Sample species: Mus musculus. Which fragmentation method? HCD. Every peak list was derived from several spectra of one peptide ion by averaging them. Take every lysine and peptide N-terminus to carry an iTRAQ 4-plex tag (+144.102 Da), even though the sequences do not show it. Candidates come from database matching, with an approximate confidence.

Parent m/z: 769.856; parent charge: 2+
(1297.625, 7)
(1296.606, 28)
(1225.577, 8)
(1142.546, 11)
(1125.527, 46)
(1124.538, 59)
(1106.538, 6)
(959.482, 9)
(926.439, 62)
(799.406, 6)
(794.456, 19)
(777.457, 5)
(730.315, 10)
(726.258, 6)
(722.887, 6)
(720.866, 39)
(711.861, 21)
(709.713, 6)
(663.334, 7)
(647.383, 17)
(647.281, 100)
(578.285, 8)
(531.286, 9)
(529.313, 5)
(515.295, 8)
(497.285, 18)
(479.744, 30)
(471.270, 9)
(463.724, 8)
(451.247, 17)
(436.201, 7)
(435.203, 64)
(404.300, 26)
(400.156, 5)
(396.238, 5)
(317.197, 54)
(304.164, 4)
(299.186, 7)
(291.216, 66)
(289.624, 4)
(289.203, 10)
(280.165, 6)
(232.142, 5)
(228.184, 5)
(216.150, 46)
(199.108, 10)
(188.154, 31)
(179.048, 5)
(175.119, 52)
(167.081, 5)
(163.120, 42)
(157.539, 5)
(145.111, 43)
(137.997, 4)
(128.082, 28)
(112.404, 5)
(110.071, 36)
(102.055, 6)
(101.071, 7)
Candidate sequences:
  ATPTPVT[Phospho]PDMER (near certain)
Chemical formula: C59[13C]3H104N16[15N]O24PS; Explained intensity: 60%; Bond coverage: 7 of 11
Interpreted peaks:
647.281 → y5
435.203 → y3
926.439 → y8-98
1124.538 → y10-98
317.197 → b2
175.119 → y1
216.150 → b1
1125.527 → y10-98 iso1
145.111 → whole tag
720.866 → parent-98(2+)
188.154 → a1
794.456 → b7-98
497.285 → b4-18
730.315 → y6-98
199.108 → TP internal
289.203 → a2
515.295 → b4
463.724 → y8-98(2+)
1225.577 → y11-98
436.201 → y3 iso1
299.186 → b2-18
102.055 → imm. E
396.238 → b3-18
304.164 → y2